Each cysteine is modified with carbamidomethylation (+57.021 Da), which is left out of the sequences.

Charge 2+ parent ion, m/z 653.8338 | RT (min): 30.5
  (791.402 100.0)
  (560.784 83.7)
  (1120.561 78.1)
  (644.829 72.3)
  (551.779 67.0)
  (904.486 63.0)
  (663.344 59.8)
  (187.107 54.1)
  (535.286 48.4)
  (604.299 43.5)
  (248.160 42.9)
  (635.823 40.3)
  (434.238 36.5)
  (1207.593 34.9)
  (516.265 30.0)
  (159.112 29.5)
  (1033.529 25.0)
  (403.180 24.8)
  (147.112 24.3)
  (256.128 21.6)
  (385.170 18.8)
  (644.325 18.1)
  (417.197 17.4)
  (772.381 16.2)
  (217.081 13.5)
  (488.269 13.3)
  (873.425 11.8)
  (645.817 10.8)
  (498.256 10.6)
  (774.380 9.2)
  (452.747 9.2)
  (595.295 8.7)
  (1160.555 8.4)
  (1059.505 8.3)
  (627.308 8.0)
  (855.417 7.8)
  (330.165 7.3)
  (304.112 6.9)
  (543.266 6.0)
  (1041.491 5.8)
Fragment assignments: {"y1": 147.112, "a2": 159.112, "b2": 187.107, "internal-SE": 217.081, "y2": 248.160, "b3-H2O": 256.128, "internal-SSE": 304.112, "internal-SEL": 330.165, "b4-H2O": 385.170, "b4": 403.180, "internal-SSEL": 417.197, "y3": 434.238, "y7^2+": 452.747, "a5": 488.269, "b5-H2O": 498.256, "b5": 516.265, "y4": 535.286, "y9-H2O^2+": 551.779, "y9^2+": 560.784, "y10-H2O^2+": 595.295, "y10^2+": 604.299, "b6": 644.325, "prec-H2O^2+": 644.829, "y5": 663.344, "b7": 772.381, "y6-NH3": 774.380, "y6": 791.402, "b8-H2O": 855.417, "b8": 873.425, "y7": 904.486, "y8": 1033.529, "b9-H2O": 1041.491, "b9": 1059.505, "y9": 1120.561, "b10": 1160.555, "y10": 1207.593}
Match: VSSELQQTWTK [99%]
Calculated monoisotopic mass: 1305.6565 Da; Precursor mass error: -2.6 ppm; Share of listed intensity explained: 95%; Cleavages seen: 10 of 10; Observed mass: 1305.653 Da; Stretches of unproven order: none

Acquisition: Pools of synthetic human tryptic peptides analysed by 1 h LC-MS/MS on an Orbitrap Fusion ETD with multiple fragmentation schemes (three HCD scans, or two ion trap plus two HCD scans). Conditions of this sample: run type: standard. MS/MS fragmentation: HCD. Sample: chemically synthesised peptides.